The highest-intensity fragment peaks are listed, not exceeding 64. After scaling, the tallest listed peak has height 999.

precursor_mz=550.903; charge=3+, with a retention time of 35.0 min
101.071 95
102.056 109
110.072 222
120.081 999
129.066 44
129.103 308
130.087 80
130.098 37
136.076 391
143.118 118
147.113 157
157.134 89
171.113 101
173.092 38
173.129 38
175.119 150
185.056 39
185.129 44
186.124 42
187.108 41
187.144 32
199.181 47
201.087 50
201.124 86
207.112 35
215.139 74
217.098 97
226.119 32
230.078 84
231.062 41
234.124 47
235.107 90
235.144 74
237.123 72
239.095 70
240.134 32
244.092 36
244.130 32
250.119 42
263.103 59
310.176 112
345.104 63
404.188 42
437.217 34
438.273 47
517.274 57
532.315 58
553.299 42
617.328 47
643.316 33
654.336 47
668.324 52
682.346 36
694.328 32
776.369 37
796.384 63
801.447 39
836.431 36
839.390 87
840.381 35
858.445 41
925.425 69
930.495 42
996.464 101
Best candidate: FDDNYAENEDKYK (prob. 99%)
Formula: C72H99N17O28
Theoretical neutral mass: 1649.6845 Da
Species: Drosophila melanogaster
Observed mass: 1649.687 Da
Residues the ladder does not order: F1-D2, D3-Y5
Labelled peaks:
  102.056 imm(E)
  120.081 imm(F)
  129.103 y(1)-H2O
  130.087 y(1)-NH3
  136.076 imm(Y)
  147.113 y(1)
  173.092 internal-AE-CO
  201.087 internal-AE
  230.078 internal-DN
  231.062 internal-DD
  235.107 a(2)
  244.092 internal-EN
  244.130 internal-DK
  263.103 b(2)
  310.176 y(2)
  345.104 internal-DDN
  438.273 y(3)
  553.299 y(4)
  682.346 y(5)
  796.384 y(6)
  925.425 y(7)
  996.464 y(8)

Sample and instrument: The sample derives from Drosophila melanogaster. Enzyme used for proteolysis: trypsin. Acquisition details: instrument Q Exactive, fragmentation HCD.